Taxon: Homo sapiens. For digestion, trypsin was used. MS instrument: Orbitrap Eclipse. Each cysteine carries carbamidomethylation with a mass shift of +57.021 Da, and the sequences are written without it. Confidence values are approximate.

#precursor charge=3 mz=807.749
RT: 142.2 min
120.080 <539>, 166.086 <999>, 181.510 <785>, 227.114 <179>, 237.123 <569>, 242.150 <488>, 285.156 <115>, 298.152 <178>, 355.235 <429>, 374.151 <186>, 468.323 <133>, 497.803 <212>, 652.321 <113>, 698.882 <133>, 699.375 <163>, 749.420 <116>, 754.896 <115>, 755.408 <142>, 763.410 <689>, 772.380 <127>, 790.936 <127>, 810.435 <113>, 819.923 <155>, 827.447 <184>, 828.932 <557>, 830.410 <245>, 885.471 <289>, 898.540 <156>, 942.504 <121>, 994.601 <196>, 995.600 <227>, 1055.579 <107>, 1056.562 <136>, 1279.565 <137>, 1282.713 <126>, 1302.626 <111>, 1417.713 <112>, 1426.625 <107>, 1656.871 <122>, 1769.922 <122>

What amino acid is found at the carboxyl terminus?
Phenylalanine, symbol F.

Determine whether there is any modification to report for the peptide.
Negative.

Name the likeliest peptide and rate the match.
  IQLINNMLDKVNEMIIGGGMAF [99%]

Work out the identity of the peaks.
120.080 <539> [immonium F], 166.086 <999> [y1], 181.510 <785> [n/a], 227.114 <179> [n/a], 237.123 <569> [y2], 242.150 <488> [b2], 285.156 <115> [internal IGGG], 298.152 <178> [n/a], 355.235 <429> [b3], 374.151 <186> [n/a], 468.323 <133> [b4], 497.803 <212> [n/a], 652.321 <113> [y7], 698.882 <133> [b12(2+)], 699.375 <163> [n/a], 749.420 <116> [n/a], 754.896 <115> [b13-NH3(2+)], 755.408 <142> [n/a], 763.410 <689> [b13(2+)], 772.380 <127> [n/a], 790.936 <127> [n/a], 810.435 <113> [n/a], 819.923 <155> [b14-H2O(2+)], 827.447 <184> [b7], 828.932 <557> [b14(2+)], 830.410 <245> [n/a], 885.471 <289> [b15(2+)], 898.540 <156> [n/a], 942.504 <121> [n/a], 994.601 <196> [n/a], 995.600 <227> [n/a], 1055.579 <107> [n/a], 1056.562 <136> [n/a], 1279.565 <137> [n/a], 1282.713 <126> [b11], 1302.626 <111> [n/a], 1417.713 <112> [n/a], 1426.625 <107> [n/a], 1656.871 <122> [b14], 1769.922 <122> [b15]

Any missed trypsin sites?
No cut occurred after K10, so the count is 1.

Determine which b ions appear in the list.
b2, b3, b4, b7, b11, b12, b13, b14 and b15.

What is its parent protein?
Phosphoglycerate kinase 1 (PGK1, P00558), residues 221 to 242.

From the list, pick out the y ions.
y1, y2 and y7.